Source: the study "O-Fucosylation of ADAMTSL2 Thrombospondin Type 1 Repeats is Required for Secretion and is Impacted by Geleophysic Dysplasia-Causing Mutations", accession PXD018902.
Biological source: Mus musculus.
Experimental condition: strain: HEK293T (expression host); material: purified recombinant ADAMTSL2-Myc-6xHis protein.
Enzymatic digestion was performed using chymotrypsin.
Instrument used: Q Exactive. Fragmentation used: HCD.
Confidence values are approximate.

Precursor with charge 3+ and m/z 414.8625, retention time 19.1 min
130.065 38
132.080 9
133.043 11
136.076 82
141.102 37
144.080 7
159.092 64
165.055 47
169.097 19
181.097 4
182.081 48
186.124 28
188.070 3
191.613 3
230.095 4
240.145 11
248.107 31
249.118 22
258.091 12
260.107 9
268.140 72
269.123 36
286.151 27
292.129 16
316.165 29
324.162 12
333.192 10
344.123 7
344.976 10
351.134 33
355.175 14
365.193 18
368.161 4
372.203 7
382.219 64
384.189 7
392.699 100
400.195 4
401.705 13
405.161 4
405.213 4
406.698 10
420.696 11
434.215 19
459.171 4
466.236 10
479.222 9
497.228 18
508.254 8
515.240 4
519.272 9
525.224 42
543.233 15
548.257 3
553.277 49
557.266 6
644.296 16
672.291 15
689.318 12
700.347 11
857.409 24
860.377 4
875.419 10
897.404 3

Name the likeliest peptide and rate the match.
ERPC[Carbamidomethyl]FK[Carbamidomethyl]WY (0.90)

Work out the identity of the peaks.
182.08 (y1), 368.16 (y2), 553.28 (y3), 700.35 (y4), 860.38 (y5), 479.22 (y6++), 557.27 (y7++), 286.15 (b2), 543.23 (b4), 875.42 (b6), 268.14 (b2-H2O), 269.12 (b2-NH3), 365.19 (b3-H2O), 525.22 (b4-H2O), 672.29 (b5-H2O), 857.41 (b6-H2O), 515.24 (a4), 230.10 (internal PC[Carbamidomethyl]-CO), 258.09 (internal PC[Carbamidomethyl]), 333.19 (internal FK[Carbamidomethyl]), 372.20 (internal K[Carbamidomethyl]W), 405.16 (internal PC[Carbamidomethyl]F), 519.27 (internal FK[Carbamidomethyl]W), 133.04 (C(cam) immonium), 136.08 (Y immonium), 159.09 (W immonium)

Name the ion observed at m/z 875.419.
The signal at m/z 875.419 is annotated b6: the first 6 residues (ERPCFK), charge 1+.

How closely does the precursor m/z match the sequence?
We calculate m/z 414.8623, so the error is +0.4 ppm.

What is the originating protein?
ADAMTS-like protein 2 (Adamtsl2, Q7TSK7), residues 857 to 864.